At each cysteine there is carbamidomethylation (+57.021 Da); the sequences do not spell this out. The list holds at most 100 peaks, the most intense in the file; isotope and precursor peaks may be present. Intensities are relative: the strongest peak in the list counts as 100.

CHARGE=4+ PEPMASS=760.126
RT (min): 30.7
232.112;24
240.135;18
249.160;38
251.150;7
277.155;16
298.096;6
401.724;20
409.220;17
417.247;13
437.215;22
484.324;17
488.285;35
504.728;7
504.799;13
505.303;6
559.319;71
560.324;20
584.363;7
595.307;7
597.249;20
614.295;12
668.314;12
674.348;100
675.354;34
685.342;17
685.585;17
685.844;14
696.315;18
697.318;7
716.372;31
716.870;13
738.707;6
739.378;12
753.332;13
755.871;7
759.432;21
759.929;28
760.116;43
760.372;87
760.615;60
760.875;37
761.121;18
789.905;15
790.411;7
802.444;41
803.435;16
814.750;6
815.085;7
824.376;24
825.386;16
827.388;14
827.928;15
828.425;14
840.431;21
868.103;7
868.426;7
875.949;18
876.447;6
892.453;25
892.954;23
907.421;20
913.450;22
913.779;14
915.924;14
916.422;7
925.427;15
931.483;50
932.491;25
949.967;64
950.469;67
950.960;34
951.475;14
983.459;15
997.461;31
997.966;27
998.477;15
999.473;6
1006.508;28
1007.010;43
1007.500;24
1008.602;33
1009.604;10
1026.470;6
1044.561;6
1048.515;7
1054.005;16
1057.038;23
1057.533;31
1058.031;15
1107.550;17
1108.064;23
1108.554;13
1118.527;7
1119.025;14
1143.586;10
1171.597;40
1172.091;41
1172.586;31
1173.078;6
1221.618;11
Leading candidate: GELHCVGATTLDEYRQYIEKDAALER (prob. 0.99)
Calculated mass: 3036.4611 Da; Explained intensity: 63%; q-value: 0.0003
Fragment matches: 249.160 internal-YI-CO, 251.150 internal-LH, 277.155 internal-YI, 298.096 internal-HC, 401.724 y(7)++, 409.220 a(4)+, 417.247 y(3)+, 437.215 b(4)+, 488.285 y(4)+, 504.728 b(10)-H2O++, 559.319 y(5)+, 560.324 y(5)+ 13C, 595.307 y(14)+++, 597.249 b(5)+, 674.348 y(6)+, 675.354 y(6)+ 13C, 685.342 y(23)++++, 696.315 b(6)+, 697.318 b(6)+ 13C, 738.707 y(18)+++, 753.332 b(7)+, 755.871 precursor-NH3++++, 802.444 y(7)+, 824.376 b(8)+, 825.386 b(8)+ 13C, 827.928 y(13)++, 828.425 y(13)++ 13C, 892.453 y(14)++, 892.954 y(14)++ 13C, 907.421 b(9)-H2O+, 913.450 y(23)+++, 913.779 y(23)+++ 13C, 915.924 b(16)++, 916.422 b(16)++ 13C, 925.427 b(9)+, 931.483 y(8)+, 932.491 y(8)+ 13C, 949.967 y(15)++, 950.469 y(15)++ 13C, 997.461 b(17)++, 997.966 b(17)++ 13C, 998.477 a(10)+, 999.473 a(10)+ 13C, 1006.508 y(16)++, 1007.010 y(16)++ 13C, 1026.470 b(10)+, 1044.561 y(9)+, 1048.515 y(17)-NH3++, 1054.005 b(18)++, 1057.038 y(17)++, 1057.533 y(17)++ 13C, 1058.031 y(17)++ 13C2, 1107.550 y(18)++, 1118.527 b(19)++, 1119.025 b(19)++ 13C, 1171.597 y(20)++, 1172.091 y(20)++ 13C, 1172.586 y(20)++ 13C2, 1173.078 y(20)++ 13C3

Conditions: The sample was digested using trypsin. The instrument was Q Exactive, and the fragmentation method was HCD.